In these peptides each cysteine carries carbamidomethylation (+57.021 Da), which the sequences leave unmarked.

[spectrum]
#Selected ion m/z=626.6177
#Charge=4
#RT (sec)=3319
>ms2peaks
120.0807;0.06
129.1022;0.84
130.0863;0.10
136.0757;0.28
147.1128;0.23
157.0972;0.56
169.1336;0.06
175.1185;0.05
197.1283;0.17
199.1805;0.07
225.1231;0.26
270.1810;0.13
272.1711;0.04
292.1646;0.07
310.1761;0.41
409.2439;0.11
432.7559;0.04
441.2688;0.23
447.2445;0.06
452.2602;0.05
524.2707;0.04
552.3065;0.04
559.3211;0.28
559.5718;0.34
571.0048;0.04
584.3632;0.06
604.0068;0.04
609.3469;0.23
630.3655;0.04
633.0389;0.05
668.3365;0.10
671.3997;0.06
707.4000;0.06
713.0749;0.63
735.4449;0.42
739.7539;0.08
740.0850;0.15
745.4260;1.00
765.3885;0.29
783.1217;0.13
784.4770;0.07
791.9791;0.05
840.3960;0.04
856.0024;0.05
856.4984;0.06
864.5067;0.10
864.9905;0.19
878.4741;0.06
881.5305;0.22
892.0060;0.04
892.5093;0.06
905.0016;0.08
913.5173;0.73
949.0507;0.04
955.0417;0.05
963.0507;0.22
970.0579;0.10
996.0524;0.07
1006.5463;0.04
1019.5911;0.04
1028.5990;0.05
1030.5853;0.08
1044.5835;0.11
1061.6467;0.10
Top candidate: [Carbamyl]-ILPPTRPTDKPLRLPLQDVYK
Match probability: 0.99
Calculated monoisotopic mass: 2502.4322 Da | Error: +3.8 ppm | Explained intensity: 57% | Neutral mass: 2502.442 Da
Labelled peaks: 147.1128 -> y1 +K | 310.1761 -> y2 +Y | 409.2439 -> y3 +V | 524.2707 -> y4 +D | 671.3997 -> y11^2 | 735.4449 -> y12^2 +K | 892.0060 -> y15^2 +PTD | 970.0579 -> y16^2 +R | 713.0749 -> y18^3 +PT | 745.4260 -> y19^3 +P | 559.3211 -> y19^4 | 783.1217 -> y20^3 +L | 157.0972 -> b1 +[Carbamyl]-I | 270.1810 -> b2 +L | 130.0863 -> y1-NH3 | 292.1646 -> y2-H2O | 129.1022 -> a1 | 452.2602 -> internal PPTR | 668.3365 -> internal PTRPTD | 136.0757 -> immonium Y | 559.5718 -> y19^4 isotope | 892.5093 -> y15^2 isotope

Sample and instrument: The sample originates from Homo sapiens. Sample details: clinical group: histologically normal; time: adult; material: natural killer cells; extract: basic reversed-phase peptide fractionation; method: basic reversed-phase fractionation, LTQ Orbitrap Elite; fraction: 13. The data were collected using HCD fragmentation.